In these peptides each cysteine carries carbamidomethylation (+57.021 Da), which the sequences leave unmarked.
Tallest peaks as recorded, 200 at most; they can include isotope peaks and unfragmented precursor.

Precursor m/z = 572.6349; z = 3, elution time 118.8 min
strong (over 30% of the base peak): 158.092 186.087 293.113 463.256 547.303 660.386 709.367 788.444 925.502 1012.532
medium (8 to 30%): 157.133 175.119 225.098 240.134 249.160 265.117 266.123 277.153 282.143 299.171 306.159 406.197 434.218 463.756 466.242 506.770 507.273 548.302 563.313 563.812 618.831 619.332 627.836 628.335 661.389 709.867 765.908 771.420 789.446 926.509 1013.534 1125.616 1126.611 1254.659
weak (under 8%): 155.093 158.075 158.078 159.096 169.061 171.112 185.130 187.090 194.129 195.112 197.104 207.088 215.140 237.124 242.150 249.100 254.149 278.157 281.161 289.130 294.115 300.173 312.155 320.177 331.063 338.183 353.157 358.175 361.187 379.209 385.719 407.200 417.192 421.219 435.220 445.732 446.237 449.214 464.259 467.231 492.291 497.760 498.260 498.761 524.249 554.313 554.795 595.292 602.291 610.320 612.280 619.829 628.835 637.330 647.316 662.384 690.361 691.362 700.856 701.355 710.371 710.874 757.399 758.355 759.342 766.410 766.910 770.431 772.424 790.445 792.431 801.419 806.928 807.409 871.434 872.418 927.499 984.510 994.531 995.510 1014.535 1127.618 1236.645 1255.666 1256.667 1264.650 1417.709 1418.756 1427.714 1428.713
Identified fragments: 175.119 [y1], 306.159 [y2], 434.218 [y3], 547.303 [y4], 660.386 [y5], 788.444 [y6], 925.502 [y7], 463.256 [y7^2+], 1012.532 [y8], 506.770 [y8^2+], 1125.616 [y9], 563.313 [y9^2+], 1254.659 [y10], 627.836 [y10^2+], 709.367 [y11^2+], 765.908 [y12^2+], 801.419 [y13^2+], 186.087 [b2], 299.171 [b3], 289.130 [y2-17], 417.192 [y3-17], 771.420 [y6-17], 994.531 [y8-18], 995.510 [y8-17], 498.260 [y8-17^2+], 554.313 [y9-18^2+], 554.795 [y9-17^2+], 1236.645 [y10-18], 618.831 [y10-18^2+], 700.856 [y11-17^2+], 757.399 [y12-17^2+], 169.061 [b2-17], 281.161 [b3-18], 282.143 [b3-17], 158.092 [a2], 157.133 [internal AL-28], 185.130 [internal AL], 197.104 [internal SH-28], 207.088 [internal SH-18], 225.098 [internal SH], 242.150 [internal QI], 249.160 [internal LY-28], 265.117 [internal YE-28], 266.123 [internal HQ], 277.153 [internal LY], 293.113 [internal YE], 338.183 [internal LSH], 353.157 [internal SHQ], 379.209 [internal HQI], 406.197 [internal LYE], 466.242 [internal LSHQ], 492.291 [internal HQIL], 159.096 [a2 isotope], 187.090 [b2 isotope], 278.157 [internal LY isotope], 294.115 [internal YE isotope], 300.173 [b3 isotope], 407.200 [internal LYE isotope], 435.220 [y3 isotope], 463.756 [y7^2+ isotope], 464.259 [y7^2+ 2nd isotope], 498.761 [y8-17^2+ isotope], 507.273 [y8^2+ isotope], 548.302 [y4 isotope], 563.812 [y9^2+ isotope], 619.332 [y10-18^2+ isotope], 619.829 [y10-18^2+ 2nd isotope], 628.335 [y10^2+ isotope], 628.835 [y10^2+ 2nd isotope], 661.389 [y5 isotope], 701.355 [y11-17^2+ isotope], 709.867 [y11^2+ isotope], 710.371 [y11^2+ 2nd isotope], 710.874 [y11^2+ 3rd isotope], 766.410 [y12^2+ isotope], 766.910 [y12^2+ 2nd isotope], 772.424 [y6-17 isotope], 789.446 [y6 isotope], 790.445 [y6 2nd isotope], 926.509 [y7 isotope], 1013.534 [y8 isotope], 1014.535 [y8 2nd isotope], 1126.611 [y9 isotope], 1127.618 [y9 2nd isotope], 1255.666 [y10 isotope], 1256.667 [y10 2nd isotope]
ID: NALYELSHQILQMR
Match confidence: almost certain
Mods: none | Molecular formula: C75H122N22O22S | Calculated mass: 1714.8825 Da | Bond coverage: 13 of 13 | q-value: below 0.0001 | Organism: Cupriavidus metallidurans | Residues the ladder does not order: none

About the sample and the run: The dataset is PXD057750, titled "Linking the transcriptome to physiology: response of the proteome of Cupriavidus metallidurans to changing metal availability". Organism(s): Cupriavidus metallidurans CH34. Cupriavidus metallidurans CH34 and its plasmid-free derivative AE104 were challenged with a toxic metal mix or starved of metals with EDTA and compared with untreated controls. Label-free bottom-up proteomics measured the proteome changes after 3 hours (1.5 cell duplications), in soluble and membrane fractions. Ultrasonication, ultracentrifugation into soluble and membrane fractions, SP3 digestion with trypsin/Lys-C, C18 cleanup; 180 min nanoLC gradient, Orbitrap Exploris 480 with FAIMS, label-free. Proteins were cut into peptides with trypsin. The instrument in this experiment was Orbitrap Exploris 480; ions were fragmented by HCD.